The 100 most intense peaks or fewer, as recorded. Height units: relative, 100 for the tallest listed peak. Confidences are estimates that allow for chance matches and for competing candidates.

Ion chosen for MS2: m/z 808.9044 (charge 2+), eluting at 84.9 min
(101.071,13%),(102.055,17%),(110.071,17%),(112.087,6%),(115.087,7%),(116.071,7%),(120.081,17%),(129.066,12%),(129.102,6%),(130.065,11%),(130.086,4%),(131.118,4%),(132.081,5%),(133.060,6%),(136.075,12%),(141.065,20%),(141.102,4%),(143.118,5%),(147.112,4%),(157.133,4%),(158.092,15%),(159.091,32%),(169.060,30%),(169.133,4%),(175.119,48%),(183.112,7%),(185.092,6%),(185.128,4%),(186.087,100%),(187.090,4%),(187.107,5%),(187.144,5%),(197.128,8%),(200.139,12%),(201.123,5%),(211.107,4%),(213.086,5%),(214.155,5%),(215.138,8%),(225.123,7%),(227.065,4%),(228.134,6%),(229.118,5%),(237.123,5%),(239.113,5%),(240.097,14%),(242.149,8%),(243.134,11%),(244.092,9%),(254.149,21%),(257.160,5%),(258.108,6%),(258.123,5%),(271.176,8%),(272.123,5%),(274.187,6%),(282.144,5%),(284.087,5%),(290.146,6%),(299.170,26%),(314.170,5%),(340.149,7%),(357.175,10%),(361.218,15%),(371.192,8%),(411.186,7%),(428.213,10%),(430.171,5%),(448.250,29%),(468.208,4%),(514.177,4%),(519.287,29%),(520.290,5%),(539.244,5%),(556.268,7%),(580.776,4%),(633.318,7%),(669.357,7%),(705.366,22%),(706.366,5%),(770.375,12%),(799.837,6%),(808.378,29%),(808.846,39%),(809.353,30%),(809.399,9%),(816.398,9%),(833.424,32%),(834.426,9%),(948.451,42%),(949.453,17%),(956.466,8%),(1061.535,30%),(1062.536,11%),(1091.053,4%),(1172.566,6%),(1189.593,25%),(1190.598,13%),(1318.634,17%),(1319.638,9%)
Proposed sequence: ANIEQLDQWASSVR (very high)
Modified residues: none; Chemical formula: C69H109N21O24; Explained intensity: 66%; Bonds covered: 12 of 13; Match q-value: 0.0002; Species: Brugia malayi; Residues whose order the peaks leave open: A1-N2
Interpreted peaks:
ion	m/z
y_1	175.119
y_2	274.187
y_3	361.218
y_4	448.250
y_5	519.287
y_6	705.366
y_7	833.424
y_8	948.451
y_9	1061.535
y_10	1189.593
y_11	1318.634
b_2	186.087
b_3	299.170
b_4	428.213
b_5	556.268
b_6	669.357
y_2-NH3	257.160
y_7-NH3	816.398
y_10-NH3	1172.566
b_2-NH3	169.060
b_3-NH3	282.144
b_4-NH3	411.186
b_5-NH3	539.244
a_2	158.092
a_3	271.176
internal-SV	187.107
internal-NI-CO	200.139
internal-LD-CO	201.123
internal-QL-CO	214.155
internal-IE-CO	215.138
internal-IE-H2O	225.123
internal-NI	228.134
internal-LD	229.118
internal-EQ-H2O	240.097
internal-QL	242.149
internal-IE	243.134
internal-DQ	244.092
internal-EQ	258.108
internal-WA	258.123
internal-NIE	357.175
internal-IEQ	371.192
internal-DQW	430.171
immonium Q	101.071
immonium E	102.055
immonium R-NH3	112.087
immonium W	159.091
b_2 M+1	187.090
y_5 M+1	520.290
y_6 M+1	706.366
y_7 M+1	834.426
y_8 M+1	949.453
y_9 M+1	1062.536
y_10 M+1	1190.598
y_11 M+1	1319.638

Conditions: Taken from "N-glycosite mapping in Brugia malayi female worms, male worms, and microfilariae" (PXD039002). The sample originates from Brugia malayi. Recorded for this sample: material: microfilariae; time: microfilariae; treatment: PNGase F deglycosylation in 18O water; extract: total tryptic peptides (no enrichment). Proteins were digested with trypsin. The instrument in this experiment was Q Exactive; ions were fragmented by HCD.